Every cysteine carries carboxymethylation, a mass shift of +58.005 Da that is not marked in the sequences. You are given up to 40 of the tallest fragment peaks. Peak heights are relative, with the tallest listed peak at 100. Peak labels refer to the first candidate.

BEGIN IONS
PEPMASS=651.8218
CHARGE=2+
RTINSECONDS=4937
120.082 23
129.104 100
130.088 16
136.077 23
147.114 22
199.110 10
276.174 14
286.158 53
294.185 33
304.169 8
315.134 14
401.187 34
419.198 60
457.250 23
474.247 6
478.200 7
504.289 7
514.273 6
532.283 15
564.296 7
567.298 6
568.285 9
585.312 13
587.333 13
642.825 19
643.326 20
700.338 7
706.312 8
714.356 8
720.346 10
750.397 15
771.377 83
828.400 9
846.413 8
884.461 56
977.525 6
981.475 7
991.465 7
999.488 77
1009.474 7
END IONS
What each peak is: 147.114 y1+ | 294.185 y2+ | 457.250 y3+ | 585.312 y4+ | 714.356 y5+ | 771.377 y6+ | 884.461 y7+ | 999.488 y8+ | 564.296 y9++ | 304.169 b2+ | 419.198 b3+ | 532.283 b4+ | 846.413 b7+ | 1009.474 b8+ | 129.104 y1-H2O+ | 130.088 y1-NH3+ | 567.298 y4-H2O+ | 568.285 y4-NH3+ | 981.475 y8-H2O+ | 286.158 b2-H2O+ | 401.187 b3-H2O+ | 514.273 b4-H2O+ | 700.338 b6-H2O+ | 828.400 b7-H2O+ | 991.465 b8-H2O+ | 276.174 a2+ | 504.289 a4+ | 642.825 precursor-H2O++ | 315.134 int(GEQ) | 478.200 int(GEQY) | 120.082 Imm-F | 136.077 Imm-Y | 643.326 precursor-H2O++ isotope
First choice: (fo)-FKDLGEQYFK (prob. 90%)
Mods: formylation on the N-terminus | Formula: C62H87N13O18 | Precursor error: -0.1 ppm | Intensity explained: 92% | Order not fixed by the main ion series: none

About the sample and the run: Sample: Sus scrofa. Sample conditions: material: small intestinal submucosa; treatment: decellularized (commercial). Peptides were generated by digestion with trypsin. What were the spectra measured on? Orbitrap Fusion.